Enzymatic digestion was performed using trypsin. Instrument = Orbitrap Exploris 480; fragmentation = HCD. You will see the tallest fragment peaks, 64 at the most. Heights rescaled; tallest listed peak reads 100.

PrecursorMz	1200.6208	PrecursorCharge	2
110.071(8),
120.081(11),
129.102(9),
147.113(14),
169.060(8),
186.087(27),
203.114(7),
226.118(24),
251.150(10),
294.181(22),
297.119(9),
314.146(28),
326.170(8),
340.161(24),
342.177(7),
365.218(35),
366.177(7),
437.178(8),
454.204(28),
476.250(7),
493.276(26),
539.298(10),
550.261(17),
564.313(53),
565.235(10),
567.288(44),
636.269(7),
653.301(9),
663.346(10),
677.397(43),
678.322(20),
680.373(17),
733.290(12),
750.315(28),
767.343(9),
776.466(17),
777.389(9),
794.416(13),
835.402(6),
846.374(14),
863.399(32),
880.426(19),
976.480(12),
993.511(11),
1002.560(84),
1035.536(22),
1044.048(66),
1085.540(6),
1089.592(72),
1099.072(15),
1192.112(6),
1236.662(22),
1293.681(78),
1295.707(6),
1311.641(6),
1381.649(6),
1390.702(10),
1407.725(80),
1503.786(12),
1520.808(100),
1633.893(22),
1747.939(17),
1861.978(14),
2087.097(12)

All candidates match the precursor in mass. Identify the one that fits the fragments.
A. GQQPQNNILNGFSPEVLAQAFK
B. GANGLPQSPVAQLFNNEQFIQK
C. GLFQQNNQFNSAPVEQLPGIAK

Answer: A (GQQPQNNILNGFSPEVLAQAFK). How many b and y ions match? 25 for A, 1 for B and 1 for C.

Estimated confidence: confident, 99%
Explained peaks: imm(F) 120.081, y1-18 129.102, y1 147.113, b2-17 169.060, b2 186.087, QP internal 226.118, y2 294.181, b3-17 297.119, b3 314.146, PEV internal 326.170, PQN internal 340.161, NNI internal 342.177, y3 365.218, PQNN internal 454.204, y4-17 476.250, y4 493.276, y5 564.313, PQNNI internal 567.288, b6-17 636.269, b6 653.301, y6 677.397, PQNNIL internal 680.373, b7-17 750.315, b7 767.343, y7 776.466, b8-17 863.399, b8 880.426, b9-17 976.480, b9 993.511, y9 1002.560, y19-17^2+ 1035.536, y19^2+ 1044.048, y10 1089.592, y20-18^2+ 1099.072, p-17^2+ 1192.112, y11 1236.662, y12 1293.681, b12 1311.641, b13-17 1381.649, y13-17 1390.702, y13 1407.725, y14-17 1503.786, y14 1520.808, y15 1633.893, y16 1747.939, y17 1861.978, y19 2087.097